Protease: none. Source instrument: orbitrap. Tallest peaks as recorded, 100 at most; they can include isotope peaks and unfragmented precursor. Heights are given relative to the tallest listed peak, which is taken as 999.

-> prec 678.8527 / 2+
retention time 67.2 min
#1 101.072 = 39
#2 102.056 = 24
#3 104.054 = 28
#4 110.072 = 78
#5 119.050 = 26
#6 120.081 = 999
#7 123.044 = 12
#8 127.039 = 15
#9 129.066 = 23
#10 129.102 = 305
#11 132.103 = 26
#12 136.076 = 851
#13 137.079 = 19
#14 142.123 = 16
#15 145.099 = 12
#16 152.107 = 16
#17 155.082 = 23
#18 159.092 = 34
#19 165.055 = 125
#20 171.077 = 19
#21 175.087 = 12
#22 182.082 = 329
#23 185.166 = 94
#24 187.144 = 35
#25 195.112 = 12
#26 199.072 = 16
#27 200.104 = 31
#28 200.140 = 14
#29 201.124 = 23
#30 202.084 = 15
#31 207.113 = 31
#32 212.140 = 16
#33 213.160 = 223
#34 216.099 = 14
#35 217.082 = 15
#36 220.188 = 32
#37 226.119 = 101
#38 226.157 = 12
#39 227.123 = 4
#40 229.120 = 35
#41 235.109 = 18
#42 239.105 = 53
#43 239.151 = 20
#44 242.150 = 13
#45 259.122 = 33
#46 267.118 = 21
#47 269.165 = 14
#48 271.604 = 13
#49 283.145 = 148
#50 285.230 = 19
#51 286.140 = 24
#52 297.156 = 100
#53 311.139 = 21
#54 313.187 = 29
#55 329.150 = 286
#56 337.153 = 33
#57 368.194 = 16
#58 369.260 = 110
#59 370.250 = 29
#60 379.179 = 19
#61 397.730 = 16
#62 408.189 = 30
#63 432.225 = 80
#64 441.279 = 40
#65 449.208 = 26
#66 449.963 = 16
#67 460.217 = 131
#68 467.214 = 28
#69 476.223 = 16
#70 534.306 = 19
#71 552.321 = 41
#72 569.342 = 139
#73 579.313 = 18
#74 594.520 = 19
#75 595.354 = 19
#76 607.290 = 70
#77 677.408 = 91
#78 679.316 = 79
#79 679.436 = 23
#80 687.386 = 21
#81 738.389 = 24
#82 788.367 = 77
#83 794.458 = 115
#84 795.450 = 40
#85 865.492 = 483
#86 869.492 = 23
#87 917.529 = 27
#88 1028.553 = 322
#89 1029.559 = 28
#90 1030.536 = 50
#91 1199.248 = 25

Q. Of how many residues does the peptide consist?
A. 12 residues in total.

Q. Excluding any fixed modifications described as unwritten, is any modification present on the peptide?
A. The answer is no.

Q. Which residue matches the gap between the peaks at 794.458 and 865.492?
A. The spacing of 71.034 matches alanine (A), whose residue mass is 71.037.

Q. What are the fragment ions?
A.
ion	m/z
imm. F	120.081
imm. Y	136.076
b9	865.492
y1	182.082
b10	1028.553
y2	329.150
b5	569.342
int. PGAAY	460.217
b8	794.458
int. QP	226.119
int. AQP	297.156
y7	788.367
int. PGAAYF	607.290
b5-NH3	552.321
b4	441.279
imm. Q	101.072
int. AY-CO	207.113
int. AQ	200.104
b3	370.250
int. QIA	313.187
b10 isotope	1029.559
int. PG	155.082
int. GA	129.066
y2-H2O	311.139
b2-H2O	239.151
imm. Y isotope	137.079
b11-H2O++	579.313
int. AY	235.109
b8++	397.730
int. QI	242.150
int. QP isotope	227.123

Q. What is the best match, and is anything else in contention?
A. KQIAQPGAAYFY
Estimated confidence: 0.99
Alternatives: none

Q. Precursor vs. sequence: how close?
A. Calculated m/z 678.8510 implies an error of +2.5 ppm.